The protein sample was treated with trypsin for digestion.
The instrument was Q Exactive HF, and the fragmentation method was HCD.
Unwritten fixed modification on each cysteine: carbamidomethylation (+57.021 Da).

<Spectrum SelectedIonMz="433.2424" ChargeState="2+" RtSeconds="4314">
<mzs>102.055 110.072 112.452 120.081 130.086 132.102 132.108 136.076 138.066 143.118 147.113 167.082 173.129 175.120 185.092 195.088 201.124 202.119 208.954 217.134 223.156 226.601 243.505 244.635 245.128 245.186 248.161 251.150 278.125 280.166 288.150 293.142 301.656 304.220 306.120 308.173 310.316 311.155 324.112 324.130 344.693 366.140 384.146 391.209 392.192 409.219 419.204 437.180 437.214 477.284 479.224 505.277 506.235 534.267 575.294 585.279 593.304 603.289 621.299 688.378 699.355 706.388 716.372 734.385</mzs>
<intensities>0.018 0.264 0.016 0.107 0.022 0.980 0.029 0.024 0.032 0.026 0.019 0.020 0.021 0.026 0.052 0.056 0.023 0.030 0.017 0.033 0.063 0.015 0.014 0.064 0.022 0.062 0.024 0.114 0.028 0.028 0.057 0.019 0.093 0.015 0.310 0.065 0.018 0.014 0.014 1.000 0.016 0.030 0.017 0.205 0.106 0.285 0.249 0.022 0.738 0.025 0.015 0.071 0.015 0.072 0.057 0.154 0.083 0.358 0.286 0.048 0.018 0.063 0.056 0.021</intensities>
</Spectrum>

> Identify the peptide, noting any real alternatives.
EGHLPSIL [95%]

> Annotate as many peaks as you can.
* 132.102 = y1+
* 245.186 = y2+
* 324.130 = b3+
* 437.214 = b4+
* 534.267 = b5+
* 621.299 = b6+
* 311.155 = b6++
* 734.385 = b7+
* 306.120 = b3-H2O+
* 419.204 = b4-H2O+
* 603.289 = b6-H2O+
* 716.372 = b7-H2O+
* 102.055 = a1+
* 409.219 = a4+
* 593.304 = a6+
* 706.388 = a7+
* 167.082 = PS-H2O internal
* 173.129 = SI-CO internal
* 185.092 = PS internal
* 195.088 = GH internal
* 201.124 = SI internal
* 223.156 = HL-CO internal
* 251.150 = HL internal
* 308.173 = GHL internal
* 110.072 = immonium H

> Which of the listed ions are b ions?
b3, b4, b5, b6 and b7.

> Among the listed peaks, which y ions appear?
y1 and y2.

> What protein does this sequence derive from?
Large neutral amino acids transporter small subunit 1 (SLC7A5, Q01650), residues 356 to 363 (not unique: other genes encoding it, 1).

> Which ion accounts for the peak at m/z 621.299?
The identity of the m/z 621.299 peak is b6+: the first 6 residues (EGHLPS), charge 1+.